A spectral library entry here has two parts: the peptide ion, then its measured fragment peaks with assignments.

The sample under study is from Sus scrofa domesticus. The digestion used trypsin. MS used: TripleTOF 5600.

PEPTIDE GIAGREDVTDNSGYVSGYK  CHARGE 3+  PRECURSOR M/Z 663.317
[
129.103 -> 18.2 y1-H2O
130.084 -> 3.3 y1-NH3
136.070 -> 8.1
143.119 -> 48.4 a2
147.112 -> 9.7 y1
171.084 -> 3.3
171.113 -> 5.0 b2
217.079 -> 13.0
310.174 -> 8.3 y2
343.175 -> 4.7
367.201 -> 30.9 y3
385.710 -> 13.3
387.203 -> 6.6
389.184 -> 5.0
412.253 -> 5.0
436.235 -> 8.3
454.230 -> 50.4 y4
458.197 -> 9.9 internal GRED
495.277 -> 18.0
529.236 -> 18.1
551.324 -> 12.8
553.297 -> 35.0 y5
607.384 -> 9.9
628.302 -> 8.3
657.646 -> 7.0 p-NH3^3
699.344 -> 54.7 b7
700.359 -> 11.6
716.349 -> 23.2 y6
729.342 -> 9.7
757.385 -> 8.3
773.382 -> 100.0 y7
798.412 -> 56.6 b8
844.378 -> 29.6
860.421 -> 52.1 y8
861.406 -> 13.3
873.900 -> 22.8 y16^2
892.406 -> 8.3
899.460 -> 24.7 b9
900.437 -> 16.6
900.916 -> 26.3 y17-NH3^2
909.418 -> 53.1 y17^2
958.443 -> 13.4
974.453 -> 40.2 y9
1014.476 -> 55.1 b10
1015.460 -> 10.0
1044.475 -> 6.6
1045.435 -> 9.9
1072.461 -> 8.5 y10-NH3
1089.491 -> 37.5 y10
1128.520 -> 8.7 b11
1173.516 -> 12.4 y11-NH3
1190.528 -> 21.5 y11
1237.517 -> 3.3
1248.528 -> 5.4
1256.555 -> 3.3
1265.578 -> 5.0
1272.600 -> 5.4 b13
1289.598 -> 5.0 y12
1364.598 -> 6.6
1433.654 -> 3.3
1435.626 -> 3.3 b14
1437.606 -> 3.3
1491.636 -> 5.1
1969.920 -> 34.7
]
Chance of being right: 99%